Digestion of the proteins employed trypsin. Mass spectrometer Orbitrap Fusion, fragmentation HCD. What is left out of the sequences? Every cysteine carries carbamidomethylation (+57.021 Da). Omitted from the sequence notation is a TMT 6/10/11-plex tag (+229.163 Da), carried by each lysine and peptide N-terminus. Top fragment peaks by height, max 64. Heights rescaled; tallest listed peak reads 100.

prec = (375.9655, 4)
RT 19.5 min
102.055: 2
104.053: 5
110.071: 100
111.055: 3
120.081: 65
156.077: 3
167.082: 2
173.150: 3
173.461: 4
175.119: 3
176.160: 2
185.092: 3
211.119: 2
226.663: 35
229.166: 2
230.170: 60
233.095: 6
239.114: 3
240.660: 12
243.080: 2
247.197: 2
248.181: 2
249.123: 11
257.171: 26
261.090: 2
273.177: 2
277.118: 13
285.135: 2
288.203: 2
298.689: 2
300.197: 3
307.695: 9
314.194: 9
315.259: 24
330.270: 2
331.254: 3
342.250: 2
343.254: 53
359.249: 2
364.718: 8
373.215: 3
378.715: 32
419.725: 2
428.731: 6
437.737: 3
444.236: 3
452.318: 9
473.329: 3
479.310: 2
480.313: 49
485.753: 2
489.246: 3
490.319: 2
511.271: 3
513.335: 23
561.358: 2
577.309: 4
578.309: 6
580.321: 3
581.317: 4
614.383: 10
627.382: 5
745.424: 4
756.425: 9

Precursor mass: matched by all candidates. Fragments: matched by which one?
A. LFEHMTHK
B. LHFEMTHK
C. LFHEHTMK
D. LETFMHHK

B
b and y ions with a match: 11 for A, 16 for B, 9 for C and 3 for D.

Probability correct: 99%
Peak labels: 513.34 (y2+), 257.17 (y2++), 614.38 (y3+), 307.70 (y3++), 745.42 (y4+), 373.22 (y4++), 437.74 (y5++), 511.27 (y6++), 343.25 (b1+), 480.31 (b2+), 240.66 (b2++), 627.38 (b3+), 314.19 (b3++), 756.43 (b4+), 378.72 (b4++), 444.24 (b5++), 359.25 (y1-NH3+), 298.69 (y3-H2O++), 428.73 (y5-H2O++), 485.75 (b6-H2O++), 315.26 (a1+), 452.32 (a2+), 211.12 (int(TH-CO)), 233.10 (int(MT)), 239.11 (int(TH)), 243.08 (int(EM-H2O)), 249.12 (int(FE-CO)), 261.09 (int(EM)), 277.12 (int(FE)), 285.14 (int(HF)), 102.06 (imm E), 104.05 (imm M), 110.07 (imm H), 120.08 (imm F), 230.17 (whole tag)